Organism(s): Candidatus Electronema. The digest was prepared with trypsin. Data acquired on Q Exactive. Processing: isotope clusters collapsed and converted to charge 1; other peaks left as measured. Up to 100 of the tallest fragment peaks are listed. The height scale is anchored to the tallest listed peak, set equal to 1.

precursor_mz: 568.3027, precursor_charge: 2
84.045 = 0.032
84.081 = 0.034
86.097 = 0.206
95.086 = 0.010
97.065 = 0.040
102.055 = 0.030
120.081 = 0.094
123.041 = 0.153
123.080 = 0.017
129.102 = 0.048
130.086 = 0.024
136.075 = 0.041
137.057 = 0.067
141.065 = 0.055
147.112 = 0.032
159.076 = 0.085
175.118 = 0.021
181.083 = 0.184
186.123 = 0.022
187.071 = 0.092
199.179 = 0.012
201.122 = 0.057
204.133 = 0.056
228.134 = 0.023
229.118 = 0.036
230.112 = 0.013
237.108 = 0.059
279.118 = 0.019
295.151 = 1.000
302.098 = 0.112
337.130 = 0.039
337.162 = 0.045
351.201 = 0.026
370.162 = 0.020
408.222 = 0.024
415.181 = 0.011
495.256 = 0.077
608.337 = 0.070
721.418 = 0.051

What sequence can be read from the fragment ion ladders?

Precursor m/z = 568.3027, charge = 2+, neutral mass = 1134.591 Da.

y series, read from the C-terminus, beginning at water plus a proton (19.018):
y1 147.112: +128.094 = K
y2 204.133: +57.021 = G
y3 351.201: +147.068 = F
y4 408.222: +57.021 = G
y5 495.256: +87.034 = S
y6 608.337: +113.081 = L/I
y7 721.418: +113.081 = L/I
End of the y ladder to MH+: 414.18 = residues not identified by this step

b series, read from the N-terminus, beginning at a proton (1.007):
b ion 187.071: +186.064 = a gap that could be W, or A + D, or E + G
b ion 302.098: +115.027 = D
b ion 415.181: +113.083 = L/I

So far the sequence reads [gap 186.064]DLLLSGFGK, with masses in place of the unread parts. Any L could be I.

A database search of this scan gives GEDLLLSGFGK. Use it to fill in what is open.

186.064: GE, 186.064 by calculation
Its calculated mass is 1134.592 Da, and the precursor gives 1134.591.

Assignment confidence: firm
Matched peaks:
147.112  y1
204.133  y2
351.201  y3
408.222  y4
495.256  y5
608.337  y6
721.418  y7
187.071  b2
302.098  b3
415.181  b4
129.102  y1-H2O
130.086  y1-NH3
186.123  y2-H2O
159.076  a2
84.045  E-H2O immonium
84.081  K-NH3 immonium
86.097  L/I immonium
102.055  E immonium
120.081  F immonium